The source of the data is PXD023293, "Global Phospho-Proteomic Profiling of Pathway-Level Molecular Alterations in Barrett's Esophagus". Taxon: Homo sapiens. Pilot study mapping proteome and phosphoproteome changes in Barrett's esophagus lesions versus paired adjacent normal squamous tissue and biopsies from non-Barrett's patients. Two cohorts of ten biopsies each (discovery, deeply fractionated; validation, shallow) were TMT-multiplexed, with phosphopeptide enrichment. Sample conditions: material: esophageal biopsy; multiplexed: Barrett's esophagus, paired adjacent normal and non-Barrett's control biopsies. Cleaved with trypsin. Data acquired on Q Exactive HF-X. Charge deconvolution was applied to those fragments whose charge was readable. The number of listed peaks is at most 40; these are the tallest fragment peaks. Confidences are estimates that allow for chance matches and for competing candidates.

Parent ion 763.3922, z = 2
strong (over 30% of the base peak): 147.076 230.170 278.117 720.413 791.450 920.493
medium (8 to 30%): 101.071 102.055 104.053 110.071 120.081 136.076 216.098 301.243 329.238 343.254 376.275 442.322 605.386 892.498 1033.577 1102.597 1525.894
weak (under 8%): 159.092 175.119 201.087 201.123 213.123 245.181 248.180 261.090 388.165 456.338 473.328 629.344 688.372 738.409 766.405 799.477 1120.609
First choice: (+229.16)-VLYDAELSQMQ
Posterior probability: 99%
PTMs: a TMT 6/10/11-plex tag on the N-terminus | Monoisotopic mass: 1524.7697 Da | Share of listed intensity explained: 80% | Bond coverage: 10 of 10 | Protein: Keratin, type II cytoskeletal 4 (KRT4, P19013) | Protein's organism: Homo sapiens | Neutral mass: 1524.770 Da | Cleavage: one end was not made by the enzyme | Residues whose order the peaks leave open: none
Matched peaks:
147.076: y1
278.117: y2
329.238: b1
442.322: b2
605.386: b3
720.413: b4
791.450: b5
920.493: b6
1033.577: b7
1120.609: b8
261.090: y2-NH3
388.165: y3-H2O
1102.597: b8-H2O
301.243: a1
892.498: a6
201.087: internal AE
201.123: internal LS
216.098: internal SQ
101.071: immonium Q
102.055: immonium E
104.053: immonium M
136.076: immonium Y
230.170: whole tag